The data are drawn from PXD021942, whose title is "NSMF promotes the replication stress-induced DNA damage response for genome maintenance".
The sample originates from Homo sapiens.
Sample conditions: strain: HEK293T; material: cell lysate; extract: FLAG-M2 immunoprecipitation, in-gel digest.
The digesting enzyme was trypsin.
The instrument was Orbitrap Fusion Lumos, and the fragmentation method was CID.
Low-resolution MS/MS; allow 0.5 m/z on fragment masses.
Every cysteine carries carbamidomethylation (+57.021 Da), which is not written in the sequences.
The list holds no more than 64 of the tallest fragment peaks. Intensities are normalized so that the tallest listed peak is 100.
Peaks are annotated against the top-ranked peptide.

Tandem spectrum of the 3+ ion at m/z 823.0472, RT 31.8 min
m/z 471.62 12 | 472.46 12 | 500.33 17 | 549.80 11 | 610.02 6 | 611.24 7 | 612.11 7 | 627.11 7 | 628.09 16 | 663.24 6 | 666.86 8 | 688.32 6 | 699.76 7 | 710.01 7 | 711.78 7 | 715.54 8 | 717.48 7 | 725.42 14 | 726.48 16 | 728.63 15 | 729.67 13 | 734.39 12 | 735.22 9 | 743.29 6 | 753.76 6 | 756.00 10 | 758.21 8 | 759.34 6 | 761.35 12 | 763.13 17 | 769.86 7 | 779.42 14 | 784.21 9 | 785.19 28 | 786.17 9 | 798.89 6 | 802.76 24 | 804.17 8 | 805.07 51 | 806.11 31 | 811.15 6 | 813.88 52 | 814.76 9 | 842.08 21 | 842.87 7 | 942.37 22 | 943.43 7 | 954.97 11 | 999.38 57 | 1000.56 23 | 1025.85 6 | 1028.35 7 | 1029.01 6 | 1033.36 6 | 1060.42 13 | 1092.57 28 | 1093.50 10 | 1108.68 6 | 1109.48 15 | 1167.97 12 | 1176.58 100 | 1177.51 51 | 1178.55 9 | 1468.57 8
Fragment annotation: none
Assignment: no reliable match
Measured neutral mass: 2466.120 Da